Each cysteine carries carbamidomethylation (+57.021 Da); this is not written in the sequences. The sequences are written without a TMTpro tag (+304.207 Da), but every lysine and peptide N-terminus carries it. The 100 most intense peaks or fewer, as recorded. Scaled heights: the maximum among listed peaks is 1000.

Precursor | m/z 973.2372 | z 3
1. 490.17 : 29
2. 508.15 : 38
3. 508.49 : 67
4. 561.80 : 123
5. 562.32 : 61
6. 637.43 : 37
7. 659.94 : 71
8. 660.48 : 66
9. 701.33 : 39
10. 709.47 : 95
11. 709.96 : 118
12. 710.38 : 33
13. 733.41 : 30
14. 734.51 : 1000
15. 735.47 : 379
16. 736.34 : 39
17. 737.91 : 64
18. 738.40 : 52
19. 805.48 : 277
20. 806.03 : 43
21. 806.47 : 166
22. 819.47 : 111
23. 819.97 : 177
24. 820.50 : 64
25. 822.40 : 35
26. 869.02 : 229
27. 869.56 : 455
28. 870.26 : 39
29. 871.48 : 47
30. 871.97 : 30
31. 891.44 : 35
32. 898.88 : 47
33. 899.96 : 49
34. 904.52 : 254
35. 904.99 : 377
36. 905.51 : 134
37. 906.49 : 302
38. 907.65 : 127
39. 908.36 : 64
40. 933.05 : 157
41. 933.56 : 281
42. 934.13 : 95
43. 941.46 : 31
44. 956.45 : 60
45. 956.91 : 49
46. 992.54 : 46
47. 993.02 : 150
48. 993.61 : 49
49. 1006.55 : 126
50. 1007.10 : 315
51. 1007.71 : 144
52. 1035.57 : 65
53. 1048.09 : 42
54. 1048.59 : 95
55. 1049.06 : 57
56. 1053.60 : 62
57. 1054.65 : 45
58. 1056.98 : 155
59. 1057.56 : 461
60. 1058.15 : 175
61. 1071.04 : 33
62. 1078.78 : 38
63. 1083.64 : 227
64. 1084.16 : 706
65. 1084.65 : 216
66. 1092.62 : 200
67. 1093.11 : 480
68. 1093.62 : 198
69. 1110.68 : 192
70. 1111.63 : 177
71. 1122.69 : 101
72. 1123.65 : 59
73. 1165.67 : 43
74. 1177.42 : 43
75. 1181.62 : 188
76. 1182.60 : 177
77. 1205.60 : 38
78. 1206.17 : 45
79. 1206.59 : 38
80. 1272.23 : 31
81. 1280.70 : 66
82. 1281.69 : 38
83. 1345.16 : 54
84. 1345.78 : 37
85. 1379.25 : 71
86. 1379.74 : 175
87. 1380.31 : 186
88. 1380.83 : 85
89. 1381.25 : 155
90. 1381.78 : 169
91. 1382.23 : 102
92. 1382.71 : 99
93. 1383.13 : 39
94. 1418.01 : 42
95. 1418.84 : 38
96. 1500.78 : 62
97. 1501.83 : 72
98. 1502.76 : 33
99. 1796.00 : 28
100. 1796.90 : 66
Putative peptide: ANVTKPVVGYVAGFTAPEGK (high)
Mods: only the fixed ones
Elemental formula: C116[13C]21H220N26[15N]6O36
Error: +0.1 ppm
Bond coverage: 11 of 19
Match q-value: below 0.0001
Taxon: Streptomyces formicae
Measured neutral mass: 2916.690 Da
Stretches of unproven order: A1-K5, P6-V7, G9-Y10, E18-K20
Annotated peaks: b5 2+ at 561.80 | y3 at 637.43 | b7 2+ at 659.94 | b8 2+ at 709.47 | y4 at 734.51 | y4 M+1 at 735.47 | y5 at 805.48 | b10 2+ at 819.97 | b11 2+ at 869.02 | b12 2+ at 904.99 | y6 at 906.49 | y6 M+1 at 907.65 | b13 2+ at 933.56 | b14 2+ at 1006.55 | y7-H2O at 1035.57 | b15-NH3 2+ or b15-H2O 2+ at 1048.59 | y7 at 1053.60 | y7 M+1 at 1054.65 | b15 2+ at 1057.56 | b16-H2O 2+ at 1083.64 | b16 2+ at 1093.11 | y8 at 1110.68 | b5 at 1122.69 | b5 M+1 at 1123.65 | y9 at 1181.62 | y9 M+1 at 1182.60 | y10 at 1280.70 | y10 M+1 at 1281.69 | b8 at 1418.01 | b8 M+1 at 1418.84 | y12 at 1500.78 | y12 M+1 at 1501.83 | y15 at 1796.00

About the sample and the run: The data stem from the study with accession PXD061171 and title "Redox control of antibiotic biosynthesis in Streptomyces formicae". Derived from Streptomyces formicae. Experimental condition: material: whole-cell biomass; medium: SFM agar; time: 5 days growth. The sample was digested using trypsin. The instrument was Orbitrap Eclipse, and the fragmentation method was CID. Fragment masses are of low resolution, good to about 0.5 m/z.